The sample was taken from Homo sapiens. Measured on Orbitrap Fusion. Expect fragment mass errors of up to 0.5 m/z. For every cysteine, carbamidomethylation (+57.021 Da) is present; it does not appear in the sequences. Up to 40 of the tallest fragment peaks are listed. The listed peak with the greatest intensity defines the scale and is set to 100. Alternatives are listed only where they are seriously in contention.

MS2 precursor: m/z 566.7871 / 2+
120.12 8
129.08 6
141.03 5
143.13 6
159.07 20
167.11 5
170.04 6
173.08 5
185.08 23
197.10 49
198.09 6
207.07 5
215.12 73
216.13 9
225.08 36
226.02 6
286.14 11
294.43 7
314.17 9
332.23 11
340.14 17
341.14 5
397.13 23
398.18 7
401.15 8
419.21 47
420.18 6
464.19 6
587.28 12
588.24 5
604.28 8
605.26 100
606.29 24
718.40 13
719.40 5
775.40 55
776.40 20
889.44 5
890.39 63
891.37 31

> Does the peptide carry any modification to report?
Yes. Modification(s): a heavy SILAC label on R9.

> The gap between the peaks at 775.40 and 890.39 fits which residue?
The spacing of 114.99 matches aspartate (D), whose residue mass is 115.03.

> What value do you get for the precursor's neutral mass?
Computed: 1131.560 Da. Method: (m/z − 1.00728) × 2.

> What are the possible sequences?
{"ELDGLWSFR[Label:13C(6)15N(4)]": "99%"}

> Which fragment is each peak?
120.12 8 immonium F
129.08 6 n/a
141.03 5 n/a
143.13 6 n/a
159.07 20 immonium W
167.11 5 y1-H2O
170.04 6 n/a
173.08 5 n/a
185.08 23 y1
197.10 49 n/a
198.09 6 n/a
207.07 5 n/a
215.12 73 a2
216.13 9 n/a
225.08 36 b2-H2O
226.02 6 n/a
286.14 11 n/a
294.43 7 n/a
314.17 9 y2-H2O
332.23 11 y2
340.14 17 b3-H2O
341.14 5 n/a
397.13 23 b4-H2O
398.18 7 n/a
401.15 8 y3-H2O
419.21 47 y3
420.18 6 y3 13C
464.19 6 n/a
587.28 12 y4-H2O
588.24 5 n/a
604.28 8 n/a
605.26 100 y4
606.29 24 y4 13C
718.40 13 y5
719.40 5 y5 13C
775.40 55 y6
776.40 20 y6 13C
889.44 5 n/a
890.39 63 y7
891.37 31 y7 13C

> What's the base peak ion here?
m/z 605.26 is labelled y4, which refers to the last 4 residues (WSFR), charge 1+.